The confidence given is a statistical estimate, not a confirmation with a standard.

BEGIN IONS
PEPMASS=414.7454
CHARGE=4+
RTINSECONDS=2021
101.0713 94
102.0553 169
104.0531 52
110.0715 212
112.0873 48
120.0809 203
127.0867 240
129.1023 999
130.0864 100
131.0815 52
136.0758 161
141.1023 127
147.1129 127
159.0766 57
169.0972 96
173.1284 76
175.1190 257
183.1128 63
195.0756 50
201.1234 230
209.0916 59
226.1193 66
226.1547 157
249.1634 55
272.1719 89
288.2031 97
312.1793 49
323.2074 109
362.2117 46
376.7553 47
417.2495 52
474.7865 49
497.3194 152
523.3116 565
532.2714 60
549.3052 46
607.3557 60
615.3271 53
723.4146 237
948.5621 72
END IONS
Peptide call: [Carbamyl]-LSAKPAPPKPEPRPK - 90%
Monoisotopic mass: 1654.9519 Da | Precursor error: +0.4 ppm | Backbone bonds with an ion: 6 of 14 | Species: Homo sapiens | Residues the ladder does not order: L1-K4, P5-A6, P8-K9, P10-E11, P12-P14
Assigned peaks: 147.1129 = y1 +K; 497.3194 = y4 +PRP; 249.1634 = y4(2+); 723.4146 = y6 +PE; 362.2117 = y6(2+); 948.5621 = y8 +PK; 474.7865 = y8(2+); 523.3116 = y9(2+) +P; 607.3557 = y11(2+) +PA; 130.0864 = y1-17; 226.1547 = y2-18; 417.2495 = y7-18(2+); 226.1193 = b2-18; 129.1023 = a1; 131.0815 = int(SA-28); 141.1023 = int(PA-28); 159.0766 = int(SA); 169.0972 = int(PA); 323.2074 = int(PPK); 549.3052 = int(PPKPE); 102.0553 = immonium E; 112.0873 = immonium R-17

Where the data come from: This one is from Homo sapiens. The sample was digested using trypsin. These are HCD spectra.